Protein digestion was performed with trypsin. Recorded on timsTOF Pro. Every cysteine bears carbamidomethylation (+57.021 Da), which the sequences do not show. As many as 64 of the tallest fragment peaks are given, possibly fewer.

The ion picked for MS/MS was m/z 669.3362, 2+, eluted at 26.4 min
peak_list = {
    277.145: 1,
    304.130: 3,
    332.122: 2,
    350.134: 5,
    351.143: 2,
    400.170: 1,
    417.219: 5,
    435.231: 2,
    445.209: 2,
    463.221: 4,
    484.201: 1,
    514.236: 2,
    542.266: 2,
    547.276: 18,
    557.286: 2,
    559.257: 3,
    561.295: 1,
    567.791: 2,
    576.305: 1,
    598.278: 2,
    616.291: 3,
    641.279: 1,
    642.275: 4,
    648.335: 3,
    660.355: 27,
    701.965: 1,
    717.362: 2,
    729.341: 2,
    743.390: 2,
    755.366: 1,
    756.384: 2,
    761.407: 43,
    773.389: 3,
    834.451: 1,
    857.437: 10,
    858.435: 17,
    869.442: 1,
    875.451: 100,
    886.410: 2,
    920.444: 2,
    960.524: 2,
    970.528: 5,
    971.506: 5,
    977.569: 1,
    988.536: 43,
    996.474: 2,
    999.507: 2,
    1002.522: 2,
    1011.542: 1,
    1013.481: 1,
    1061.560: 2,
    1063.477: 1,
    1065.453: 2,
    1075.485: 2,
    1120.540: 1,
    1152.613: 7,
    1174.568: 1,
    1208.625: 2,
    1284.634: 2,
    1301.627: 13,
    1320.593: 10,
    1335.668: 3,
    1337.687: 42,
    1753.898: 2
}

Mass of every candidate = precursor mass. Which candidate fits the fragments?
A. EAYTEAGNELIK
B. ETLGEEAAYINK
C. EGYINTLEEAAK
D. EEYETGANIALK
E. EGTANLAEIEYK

Option: C; peptide: EGYINTLEEAAK. Count the b and y ions that match: 1 for A, 1 for B, 10 for C, 1 for D and 2 for E.

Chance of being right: 99%
Interpreted peaks: y5 (547.276) | y6 (660.355) | y7 (761.407) | y8 (875.451) | y9 (988.536) | y10++ (576.305) | y11 (1208.625) | b3 (350.134) | b4 (463.221) | b8 (920.444) | y7-H2O (743.390) | y8-H2O (857.437) | y8-NH3 (858.435) | y9-H2O (970.528) | y9-NH3 (971.506) | y10-NH3++ (567.791) | b3-H2O (332.122) | b4-H2O (445.209) | b5-H2O (559.257) | b7-H2O (773.389)